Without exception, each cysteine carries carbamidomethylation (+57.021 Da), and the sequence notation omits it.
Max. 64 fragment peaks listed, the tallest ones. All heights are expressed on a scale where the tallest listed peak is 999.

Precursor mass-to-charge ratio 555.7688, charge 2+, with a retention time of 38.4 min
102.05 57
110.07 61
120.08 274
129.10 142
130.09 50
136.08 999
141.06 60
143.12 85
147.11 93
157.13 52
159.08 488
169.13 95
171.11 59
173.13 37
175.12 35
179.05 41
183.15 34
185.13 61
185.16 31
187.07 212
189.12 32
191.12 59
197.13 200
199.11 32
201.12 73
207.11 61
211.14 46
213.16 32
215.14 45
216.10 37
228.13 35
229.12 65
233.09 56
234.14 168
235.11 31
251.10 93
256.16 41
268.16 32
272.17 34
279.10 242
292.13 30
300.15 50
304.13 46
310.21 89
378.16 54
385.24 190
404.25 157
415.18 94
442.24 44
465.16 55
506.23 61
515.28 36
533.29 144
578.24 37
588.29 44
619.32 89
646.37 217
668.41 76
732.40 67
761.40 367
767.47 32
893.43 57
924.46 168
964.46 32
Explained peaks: y_1 +K at 147.11 | y_2 +S at 234.14 | y_4 +GI at 404.25 | y_5 +E at 533.29 | y_6 +I at 646.37 | y_7 +D at 761.40 | y_8 +Y at 924.46 | b_2 +DA at 187.07 | b_4 +YD at 465.16 | b_5 +I at 578.24 | y_1-H2O at 129.10 | y_1-NH3 at 130.09 | y_5-H2O at 515.28 | a_2 at 159.08 | internal GI-CO at 143.12 | internal GI at 171.11 | internal IS-CO at 173.13 | internal IS at 201.12 | internal AY-CO at 207.11 | internal DI at 229.12 | internal AY at 235.11 | internal YD-CO at 251.10 | internal YD at 279.10 | internal IEG at 300.15 | internal DIEG at 415.18 | Imm-E at 102.05 | Imm-Y at 136.08
Match: DAYDIEGISK [99%]
Modified residues: none
Molecular formula: C48H75N11O19
Error: -0.9 ppm
Matched intensity: 65%
Bonds covered: 7 of 9
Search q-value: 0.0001
Neutral mass: 1109.523 Da

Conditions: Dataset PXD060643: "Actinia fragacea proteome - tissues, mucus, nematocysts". Derived from Actinia fragacea. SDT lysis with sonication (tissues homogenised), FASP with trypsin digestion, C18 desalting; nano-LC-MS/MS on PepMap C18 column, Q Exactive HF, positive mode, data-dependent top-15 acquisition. Sample conditions: extract: SDT buffer protein extract, trypsin digest. Digestion of the proteins employed trypsin. Measured on Q Exactive HF (HCD).